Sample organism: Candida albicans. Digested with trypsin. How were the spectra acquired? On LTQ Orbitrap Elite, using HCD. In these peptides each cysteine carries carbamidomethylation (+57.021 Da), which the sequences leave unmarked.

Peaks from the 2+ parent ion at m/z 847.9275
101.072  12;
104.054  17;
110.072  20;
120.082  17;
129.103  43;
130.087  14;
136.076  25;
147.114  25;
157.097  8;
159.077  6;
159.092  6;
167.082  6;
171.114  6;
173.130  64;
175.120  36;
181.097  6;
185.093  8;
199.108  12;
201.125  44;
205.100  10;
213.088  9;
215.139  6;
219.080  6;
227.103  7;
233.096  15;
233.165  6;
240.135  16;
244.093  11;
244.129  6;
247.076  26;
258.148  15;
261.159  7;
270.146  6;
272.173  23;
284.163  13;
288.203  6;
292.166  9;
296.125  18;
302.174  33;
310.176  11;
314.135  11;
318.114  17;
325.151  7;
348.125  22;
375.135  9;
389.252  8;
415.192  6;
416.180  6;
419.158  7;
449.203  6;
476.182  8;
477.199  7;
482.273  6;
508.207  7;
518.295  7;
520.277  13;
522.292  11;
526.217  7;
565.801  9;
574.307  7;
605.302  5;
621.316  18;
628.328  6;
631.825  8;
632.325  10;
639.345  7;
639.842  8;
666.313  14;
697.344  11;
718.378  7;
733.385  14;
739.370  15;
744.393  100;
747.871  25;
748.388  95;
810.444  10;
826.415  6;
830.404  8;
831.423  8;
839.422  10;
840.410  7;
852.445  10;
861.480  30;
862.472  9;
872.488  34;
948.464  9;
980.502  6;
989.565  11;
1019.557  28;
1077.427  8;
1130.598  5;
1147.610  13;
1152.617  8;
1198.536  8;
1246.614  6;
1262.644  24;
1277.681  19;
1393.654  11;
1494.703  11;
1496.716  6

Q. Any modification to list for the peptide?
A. No, nothing to report.

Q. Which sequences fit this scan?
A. {"SITMDQFKPEETLR": "99%"}

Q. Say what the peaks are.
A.
101.072  imm. Q
104.054  imm. M
120.082  imm. F
173.130  a2
175.120  y1
201.125  b2
284.163  b3-H2O
288.203  y2
302.174  b3
348.125  int. TMD
375.135  int. MDQ
389.252  y3
476.182  int. TMDQ
518.295  y4
565.801  y9-NH3²⁺
574.307  y9²⁺
631.825  y10²⁺
632.325  y10²⁺+i
697.344  y11²⁺
744.393  y6
747.871  y12²⁺
839.422  parent-NH3²⁺
872.488  y7
1019.557  y8
1130.598  y9-NH3
1147.610  y9
1262.644  y10

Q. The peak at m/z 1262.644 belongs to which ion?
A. The ion at m/z 1262.644 is y10, corresponding to the last 10 residues (DQFKPEETLR), charge 1+.

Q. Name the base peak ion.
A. m/z 744.393 is y6: the last 6 residues (PEETLR), charge 1+.

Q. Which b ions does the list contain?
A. b2 and b3.

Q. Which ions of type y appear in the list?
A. y1, y2, y3, y4, y6, y7, y8, y9, y10, y11 and y12.